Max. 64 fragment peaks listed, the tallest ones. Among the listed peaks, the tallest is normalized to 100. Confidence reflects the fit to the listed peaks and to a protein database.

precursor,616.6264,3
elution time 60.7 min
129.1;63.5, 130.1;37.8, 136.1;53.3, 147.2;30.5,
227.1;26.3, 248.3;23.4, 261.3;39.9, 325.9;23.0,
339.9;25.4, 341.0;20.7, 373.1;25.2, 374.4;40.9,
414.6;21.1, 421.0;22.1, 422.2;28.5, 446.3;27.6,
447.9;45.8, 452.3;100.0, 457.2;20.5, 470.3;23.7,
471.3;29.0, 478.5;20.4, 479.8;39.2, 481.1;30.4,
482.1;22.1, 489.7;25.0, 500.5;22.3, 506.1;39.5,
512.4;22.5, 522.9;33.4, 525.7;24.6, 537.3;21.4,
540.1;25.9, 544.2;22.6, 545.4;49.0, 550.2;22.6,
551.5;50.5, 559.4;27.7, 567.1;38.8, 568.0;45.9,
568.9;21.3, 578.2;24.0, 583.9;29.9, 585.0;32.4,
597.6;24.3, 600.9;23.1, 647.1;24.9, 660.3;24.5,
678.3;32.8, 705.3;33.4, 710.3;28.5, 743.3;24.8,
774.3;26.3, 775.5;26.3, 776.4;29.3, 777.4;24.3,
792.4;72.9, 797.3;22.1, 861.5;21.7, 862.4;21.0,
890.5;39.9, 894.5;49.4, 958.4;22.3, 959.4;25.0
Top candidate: LRLS(ph)PENPSNTHM(ox)QK - 99%
Modifications: phosphorylation on S4 and oxidation on M13
Molecular formula: C73H123N24O28PS
Matched intensity: 27%
Cleavages seen: 9 of 14
Species: Saccharomyces cerevisiae
Neutral mass: 1846.857 Da
What each peak is:
129.1,y1-H2O
147.2,y1
339.9,b6-H3PO4++
422.2,y3
452.3,b4-H3PO4
479.8,y8++
550.2,b4
559.4,y4
568.0,b14+++
660.3,y5
774.3,y6
776.4,b6
861.5,y7
890.5,b7
958.4,y8

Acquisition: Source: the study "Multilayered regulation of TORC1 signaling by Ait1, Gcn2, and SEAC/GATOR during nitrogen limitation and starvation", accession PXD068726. Species of origin: Saccharomyces cerevisiae. Digestion: trypsin. Acquisition instrument: Orbitrap Fusion Lumos. Fragment masses are of low resolution, good to about 0.5 m/z.